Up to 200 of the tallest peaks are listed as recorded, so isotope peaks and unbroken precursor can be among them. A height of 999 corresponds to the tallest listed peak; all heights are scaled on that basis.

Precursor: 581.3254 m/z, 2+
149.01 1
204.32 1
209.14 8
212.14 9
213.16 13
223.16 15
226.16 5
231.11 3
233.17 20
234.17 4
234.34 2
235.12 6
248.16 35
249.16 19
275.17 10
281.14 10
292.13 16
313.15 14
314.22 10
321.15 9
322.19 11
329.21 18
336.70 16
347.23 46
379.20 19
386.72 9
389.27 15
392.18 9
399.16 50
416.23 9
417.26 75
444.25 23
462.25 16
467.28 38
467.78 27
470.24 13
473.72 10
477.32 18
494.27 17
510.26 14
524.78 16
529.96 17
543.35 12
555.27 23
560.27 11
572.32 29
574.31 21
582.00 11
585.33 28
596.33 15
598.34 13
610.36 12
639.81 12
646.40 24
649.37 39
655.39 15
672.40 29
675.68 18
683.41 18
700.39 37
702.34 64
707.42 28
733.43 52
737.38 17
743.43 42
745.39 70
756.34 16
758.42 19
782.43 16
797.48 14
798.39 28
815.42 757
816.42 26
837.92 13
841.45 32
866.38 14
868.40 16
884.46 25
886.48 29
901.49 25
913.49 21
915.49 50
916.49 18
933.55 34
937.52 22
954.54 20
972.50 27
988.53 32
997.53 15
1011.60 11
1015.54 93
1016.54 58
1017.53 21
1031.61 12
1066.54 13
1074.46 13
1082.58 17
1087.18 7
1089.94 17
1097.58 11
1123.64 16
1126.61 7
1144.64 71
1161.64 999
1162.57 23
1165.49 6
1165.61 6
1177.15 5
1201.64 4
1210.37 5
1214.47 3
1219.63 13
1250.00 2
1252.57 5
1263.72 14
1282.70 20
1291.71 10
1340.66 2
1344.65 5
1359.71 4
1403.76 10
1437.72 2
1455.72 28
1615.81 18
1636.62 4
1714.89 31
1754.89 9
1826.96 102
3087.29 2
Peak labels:
precursor 1161.64
b6 815.42
b8 1015.54
b3 417.26
y6 745.39
b8 isotope 1016.54
internal PWD 399.16
y3 347.23
b5 700.39
y2 248.16
a5 672.40
precursor-H2O^2 572.32
b6-NH3 798.39
b6 isotope 816.42
y7-NH3 884.46
y7 901.49
internal RPWD 555.27
a2 233.17
y3-H2O 329.21
y8^2 524.78
y4 462.25
b8-H2O 997.53
a3 389.27
a2 isotope 234.17
Candidates, best first:
  LFRPWDVTK | 99%
Modified residues: none
Error: +1.7 ppm
Intensity explained: 58%
Cleavages seen: 7 of 8
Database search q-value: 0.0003
Order not shown by the fragments: P4-W5

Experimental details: Species sampled: Mus musculus. Recorded for this sample: treatment: proximity-dependent biotinylation of Lima1 interactors; extract: anti-biotin antibody enrichment of biotinylated peptides. Digestion: trypsin. These spectra were measured on timsTOF Pro. Multiply charged fragments may be listed at their singly charged m/z, since the data were charge-deconvoluted.